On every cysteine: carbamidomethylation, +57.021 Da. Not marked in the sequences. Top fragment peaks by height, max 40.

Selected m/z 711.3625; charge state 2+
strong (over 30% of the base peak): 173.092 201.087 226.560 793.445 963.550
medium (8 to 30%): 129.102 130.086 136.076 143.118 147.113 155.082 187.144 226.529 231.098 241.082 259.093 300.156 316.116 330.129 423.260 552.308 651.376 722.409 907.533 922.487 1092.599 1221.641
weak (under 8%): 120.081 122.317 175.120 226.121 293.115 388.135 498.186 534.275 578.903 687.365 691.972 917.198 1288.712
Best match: AEEEGIAAVEYIK
Reliability: 0.99
Other contenders: none found
Matched intensity: 66%; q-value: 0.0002; Precursor neutral mass: 1420.710 Da; Order not shown by the fragments: A1-E2, G5-I6, Y11-I12
Peak identities: y1-H2O+ 129.102 | y1-NH3+ 130.086 | imm(Y) 136.076 | y1+ 147.113 | a2+ 173.092 | b2+ 201.087 | internal EE-CO 231.098 | internal EE-H2O 241.082 | internal EE 259.093 | internal EY 293.115 | internal EGI 300.156 | internal EEG 316.116 | b3+ 330.129 | internal EEE 388.135 | y3+ 423.260 | b5-H2O+ 498.186 | y4+ 552.308 | y5+ 651.376 | y6+ 722.409 | y7+ 793.445 | y9+ 963.550 | y10+ 1092.599 | y11+ 1221.641

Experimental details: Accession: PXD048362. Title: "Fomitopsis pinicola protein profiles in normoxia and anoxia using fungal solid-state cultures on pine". Source species: Fomitopsis pinicola. Enzyme used for proteolysis: trypsin. Instrument: Orbitrap Exploris 480.